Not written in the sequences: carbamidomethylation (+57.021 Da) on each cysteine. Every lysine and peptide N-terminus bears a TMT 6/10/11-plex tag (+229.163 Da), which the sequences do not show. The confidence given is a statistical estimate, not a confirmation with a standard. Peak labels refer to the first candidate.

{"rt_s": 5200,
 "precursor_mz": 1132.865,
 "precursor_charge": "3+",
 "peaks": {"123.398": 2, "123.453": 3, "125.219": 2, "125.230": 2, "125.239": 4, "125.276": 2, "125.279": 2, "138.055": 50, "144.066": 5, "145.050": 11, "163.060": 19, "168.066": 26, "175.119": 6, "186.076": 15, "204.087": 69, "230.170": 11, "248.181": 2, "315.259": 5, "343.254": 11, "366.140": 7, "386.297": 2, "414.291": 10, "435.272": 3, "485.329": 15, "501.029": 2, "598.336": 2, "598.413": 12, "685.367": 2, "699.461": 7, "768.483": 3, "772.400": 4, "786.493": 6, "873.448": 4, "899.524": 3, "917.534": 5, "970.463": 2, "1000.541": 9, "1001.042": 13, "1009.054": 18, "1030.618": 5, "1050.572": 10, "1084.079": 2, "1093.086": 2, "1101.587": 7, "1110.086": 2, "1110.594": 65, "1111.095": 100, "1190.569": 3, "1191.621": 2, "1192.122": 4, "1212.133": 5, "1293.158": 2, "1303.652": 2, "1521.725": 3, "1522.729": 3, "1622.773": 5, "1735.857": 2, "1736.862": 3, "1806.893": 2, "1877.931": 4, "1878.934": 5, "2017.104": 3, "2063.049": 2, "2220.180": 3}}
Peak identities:
175.119 y1
435.272 y3
598.336 y4
685.367 y5
772.400 y6
873.448 y7
343.254 b1
414.291 b2
485.329 b3
598.413 b4
699.461 b5
786.493 b6
917.534 b7
1030.618 b8
970.463 y8-NH3
768.483 b6-H2O
899.524 b7-H2O
315.259 a1
386.297 a2
138.055 oxonium HexNAc fragment
144.066 oxonium HexNAc fragment
168.066 oxonium HexNAc-2H2O
186.076 oxonium HexNAc-H2O
204.087 oxonium HexNAc
366.140 oxonium HexHexNAc
1009.054 Y0^2+
1110.594 Y1^2+
1212.133 Y2^2+
1293.158 Y3^2+
2017.104 Y0
2220.180 Y1
230.170 cleaved tag
1111.095 Y1^2+ iso1
Rank 1: LAALTSMLN(HexNAc2Hex6)TSSYFLR isolated at M+1
Est. probability: 90%
Formula: C140[13C]4H236N23[15N]O66S | Matched intensity: 78% | Protein match: Hypoxia up-regulated protein 1 (hyou1, A0A8C5FM03) | Organism: Gadus morhua | Stretches of unproven order: F14-L15

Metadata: The sample derives from Gadus morhua. Peptides were produced with trypsin as the protease. Acquired on Q Exactive with HCD.